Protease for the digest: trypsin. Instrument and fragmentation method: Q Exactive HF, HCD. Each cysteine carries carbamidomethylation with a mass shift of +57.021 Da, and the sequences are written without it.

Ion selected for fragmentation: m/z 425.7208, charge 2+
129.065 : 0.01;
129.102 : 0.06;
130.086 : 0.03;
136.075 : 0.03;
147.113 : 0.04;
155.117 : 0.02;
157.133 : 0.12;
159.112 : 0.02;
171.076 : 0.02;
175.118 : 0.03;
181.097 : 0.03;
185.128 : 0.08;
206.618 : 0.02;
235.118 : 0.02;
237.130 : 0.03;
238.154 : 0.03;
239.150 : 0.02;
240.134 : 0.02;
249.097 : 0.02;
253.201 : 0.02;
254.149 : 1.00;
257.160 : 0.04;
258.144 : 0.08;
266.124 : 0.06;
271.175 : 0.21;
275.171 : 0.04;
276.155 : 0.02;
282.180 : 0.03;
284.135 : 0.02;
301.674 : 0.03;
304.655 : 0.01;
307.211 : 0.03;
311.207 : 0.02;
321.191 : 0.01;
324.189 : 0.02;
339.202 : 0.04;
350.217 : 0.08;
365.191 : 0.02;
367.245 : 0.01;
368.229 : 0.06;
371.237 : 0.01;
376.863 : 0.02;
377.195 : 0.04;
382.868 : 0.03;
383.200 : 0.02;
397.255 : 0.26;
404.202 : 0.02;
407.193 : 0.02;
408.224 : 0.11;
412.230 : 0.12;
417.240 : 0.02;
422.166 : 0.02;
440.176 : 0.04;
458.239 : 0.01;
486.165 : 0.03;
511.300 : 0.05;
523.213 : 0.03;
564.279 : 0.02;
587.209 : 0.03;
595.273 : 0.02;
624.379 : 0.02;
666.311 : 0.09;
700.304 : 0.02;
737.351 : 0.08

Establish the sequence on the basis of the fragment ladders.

The neutral mass is 849.427 Da for the 2+ precursor at m/z 425.7208.

y ions, from the C-terminus, starting at water plus a proton (19.018):
y1 147.113: +128.095 = K
y2 276.155: +129.042 = E
y3 407.193: +131.038 = M
y5 595.273: +188.080 = possibly G + M, or S + T (order not shown)
y6 666.311: +71.038 = A
y7 737.351: +71.040 = A
From: last y ion; to: whole peptide (MH+); difference: 113.08 = L/I

Combined: LAA<188.080>MEK. These steps give only the mass of each gap. Each L may be isoleucine.

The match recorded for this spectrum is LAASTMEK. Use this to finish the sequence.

ST weighs 188.080, for the gap of 188.080.
The peptide's calculated mass is 849.427 Da.

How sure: almost certain
Fragment annotation: 147.113 y1+, 276.155 y2+, 407.193 y3+, 595.273 y5+, 666.311 y6+, 737.351 y7+, 185.128 b2+, 129.102 y1-H2O+, 130.086 y1-NH3+, 258.144 y2-H2O+, 238.154 b3-H2O+, 157.133 a2+